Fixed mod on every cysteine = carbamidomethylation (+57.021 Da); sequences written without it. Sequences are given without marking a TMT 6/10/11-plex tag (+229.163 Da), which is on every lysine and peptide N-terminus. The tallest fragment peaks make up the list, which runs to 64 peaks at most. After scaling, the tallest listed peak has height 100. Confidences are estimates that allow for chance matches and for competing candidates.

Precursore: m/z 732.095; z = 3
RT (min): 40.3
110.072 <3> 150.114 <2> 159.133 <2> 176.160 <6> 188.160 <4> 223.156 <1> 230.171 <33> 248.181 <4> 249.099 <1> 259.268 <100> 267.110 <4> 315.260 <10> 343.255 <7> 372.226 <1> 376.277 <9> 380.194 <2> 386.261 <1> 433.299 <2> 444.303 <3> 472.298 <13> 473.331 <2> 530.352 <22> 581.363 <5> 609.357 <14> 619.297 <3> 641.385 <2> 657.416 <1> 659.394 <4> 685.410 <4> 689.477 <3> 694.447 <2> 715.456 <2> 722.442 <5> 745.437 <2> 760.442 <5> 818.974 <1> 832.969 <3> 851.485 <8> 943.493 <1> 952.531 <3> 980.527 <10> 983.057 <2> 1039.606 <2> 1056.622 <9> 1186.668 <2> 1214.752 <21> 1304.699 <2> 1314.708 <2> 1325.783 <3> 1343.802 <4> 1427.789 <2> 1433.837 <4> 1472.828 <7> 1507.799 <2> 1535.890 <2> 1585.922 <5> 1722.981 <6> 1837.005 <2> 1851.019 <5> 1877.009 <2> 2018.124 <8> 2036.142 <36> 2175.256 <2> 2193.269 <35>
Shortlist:
1. IEHIEEPKTEPGK, very high
Mods: only the fixed ones; Chemical formula: C90[13C]12H167N20[15N]3O29; Cleavages seen: 11 of 12; Species: Bacillus subtilis; Observed mass: 2193.263 Da
Peak annotations: tag ion 230.171, y3 530.352, y7 1214.752, b3 609.357, b2 472.298, a1 315.260, b6 980.527, y1 376.277, b5 851.485, y9 1472.828, b1 343.255, y11 1722.981, b4 722.442, y10 1585.922, y5 760.442, a3 581.363, y8 1343.802, int. EPKT 685.410, y4 659.394, b10++ 832.969, Imm-H 110.072, a6 952.531, a2 444.303, y8-H2O 1325.783, y4-H2O 641.385, b9 1535.890, y2 433.299, int. EHI 380.194, a4 694.447

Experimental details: The specimen is from Bacillus subtilis PY79. Sample details: strain: PY79; material: mature spores; extract: high pH reversed-phase peptide fraction; fraction: 3. Proteolysis: trypsin. Tandem mass spectra were obtained on Orbitrap Fusion.